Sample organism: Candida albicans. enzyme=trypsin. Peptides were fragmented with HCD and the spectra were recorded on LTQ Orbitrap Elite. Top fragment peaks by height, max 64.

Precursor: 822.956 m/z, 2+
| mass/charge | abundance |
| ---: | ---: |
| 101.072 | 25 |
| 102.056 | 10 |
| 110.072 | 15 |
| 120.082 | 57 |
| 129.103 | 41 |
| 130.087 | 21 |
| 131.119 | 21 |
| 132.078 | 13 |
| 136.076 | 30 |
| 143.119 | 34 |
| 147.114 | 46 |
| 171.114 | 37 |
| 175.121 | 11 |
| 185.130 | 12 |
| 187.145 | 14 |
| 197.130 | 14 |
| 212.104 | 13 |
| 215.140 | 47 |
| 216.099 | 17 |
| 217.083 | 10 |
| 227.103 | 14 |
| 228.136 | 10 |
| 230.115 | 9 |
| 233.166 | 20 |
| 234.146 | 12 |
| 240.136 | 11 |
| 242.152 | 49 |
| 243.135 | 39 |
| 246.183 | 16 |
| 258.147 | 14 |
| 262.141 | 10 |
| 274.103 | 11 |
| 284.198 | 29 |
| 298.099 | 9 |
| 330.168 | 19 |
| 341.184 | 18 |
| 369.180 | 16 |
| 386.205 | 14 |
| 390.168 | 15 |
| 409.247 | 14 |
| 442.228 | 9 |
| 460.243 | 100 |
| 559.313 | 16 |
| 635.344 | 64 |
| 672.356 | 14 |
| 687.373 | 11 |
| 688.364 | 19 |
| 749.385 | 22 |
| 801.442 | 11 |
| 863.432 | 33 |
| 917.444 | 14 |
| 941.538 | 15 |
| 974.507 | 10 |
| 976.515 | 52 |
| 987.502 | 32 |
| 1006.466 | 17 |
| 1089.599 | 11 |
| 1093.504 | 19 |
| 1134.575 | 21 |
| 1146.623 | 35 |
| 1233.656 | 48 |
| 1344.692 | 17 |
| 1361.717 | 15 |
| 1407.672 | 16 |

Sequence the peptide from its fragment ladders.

The precursor at m/z 822.956 with charge 2+ has a neutral mass of 1643.897 Da.

y series from the C-terminal end, starting value H2O + H+ (19.018):
y1 147.114: +128.096 = K
y2 246.183: +99.069 = V
y3 409.247: +163.064 = Y
y5 635.344: +226.097 = a gap that fits E + P (order open)
y6 749.385: +114.041 = N
y7 863.432: +114.047 = N
y8 976.515: +113.083 = L/I
y9 1089.599: +113.084 = L/I
y10 1146.623: +57.024 = G
y11 1233.656: +87.033 = S
y12 1361.717: +128.061 = Q
Subtract the last y ion from the whole peptide (MH+): 283.19 = a stretch of undetermined residues

In the b series, reading runs from the N-terminus and begins at a proton (1.007):
b2 171.114: +170.107 = a gap that fits A + V, or G + L/I (order open)
b3 284.198: +113.084 = L/I

These singly charged ions give only part of the sequence: [170.107]LQSGLLNN[226.097]YVK. L stands for leucine or isoleucine, which have the same mass.

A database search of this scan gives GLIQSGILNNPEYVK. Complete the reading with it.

170.107 = GL (calculated 170.106)
226.097 = PE (calculated 226.095)
Peptide mass: 1643.888 Da (calculated).

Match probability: 99%
What each peak is: 101.072: imm. Q | 102.056: imm. E | 129.103: y1-H2O | 130.087: y1-NH3 | 136.076: imm. Y | 143.119: a2 | 147.114: y1 | 171.114: b2 | 240.136: internal SGI-H2O | 246.183: y2 | 258.147: internal SGI | 284.198: b3 | 386.205: internal IQSG | 390.168: internal PEY | 409.247: y3 | 635.344: y5 | 672.356: y12-H2O^2+ | 749.385: y6 | 863.432: y7 | 976.515: y8 | 1089.599: y9 | 1146.623: y10 | 1233.656: y11 | 1344.692: y12-NH3 | 1361.717: y12